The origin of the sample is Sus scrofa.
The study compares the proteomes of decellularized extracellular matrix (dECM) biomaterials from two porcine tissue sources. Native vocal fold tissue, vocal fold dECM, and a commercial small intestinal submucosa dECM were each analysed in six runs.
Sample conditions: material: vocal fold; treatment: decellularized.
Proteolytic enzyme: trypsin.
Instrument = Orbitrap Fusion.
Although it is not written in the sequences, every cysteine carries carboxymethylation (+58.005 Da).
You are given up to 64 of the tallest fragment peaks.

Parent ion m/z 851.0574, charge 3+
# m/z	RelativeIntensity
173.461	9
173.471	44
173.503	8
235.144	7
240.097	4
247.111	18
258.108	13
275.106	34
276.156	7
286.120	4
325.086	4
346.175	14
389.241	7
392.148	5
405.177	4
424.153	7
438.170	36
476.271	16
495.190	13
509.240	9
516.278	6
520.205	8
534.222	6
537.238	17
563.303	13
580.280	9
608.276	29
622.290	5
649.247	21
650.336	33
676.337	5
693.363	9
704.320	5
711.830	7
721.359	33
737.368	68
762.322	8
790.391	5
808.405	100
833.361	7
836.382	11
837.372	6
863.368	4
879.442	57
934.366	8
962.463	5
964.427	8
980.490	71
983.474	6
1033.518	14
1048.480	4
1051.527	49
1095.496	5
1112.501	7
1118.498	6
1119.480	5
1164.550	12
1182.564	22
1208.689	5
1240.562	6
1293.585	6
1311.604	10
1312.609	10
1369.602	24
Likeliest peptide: LCYVALDFEQEMATAASSSSLEK
Confidence: confident, 99%
Formula: C109H171N25O41S2
Error: -0.1 ppm
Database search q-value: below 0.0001
Precursor neutral mass: 2550.150 Da
Stretches of unproven order: L1-C2, F8-E9, E22-K23
Interpreted peaks:
276.156: y2
389.241: y3
476.271: y4
563.303: y5
650.336: y6
737.368: y7
808.405: y8
879.442: y9
980.490: y10
1051.527: y11
1182.564: y12
1311.604: y13
275.106: b2
438.170: b3
537.238: b4
608.276: b5
721.359: b6
836.382: b7
1112.501: b9
1240.562: b10
1369.602: b11
790.391: y8-H2O
1033.518: y11-H2O
1164.550: y12-H2O
711.830: y14-NH3^2
247.111: a2
509.240: a4
580.280: a5
693.363: a6
240.097: internal-EQ-H2O
258.108: internal-EQ
325.086: internal-CY
392.148: internal-DFE
405.177: internal-FEQ
424.153: internal-CYV
495.190: internal-CYVA
520.205: internal-DFEQ
534.222: internal-FEQE
1312.609: y13 M+1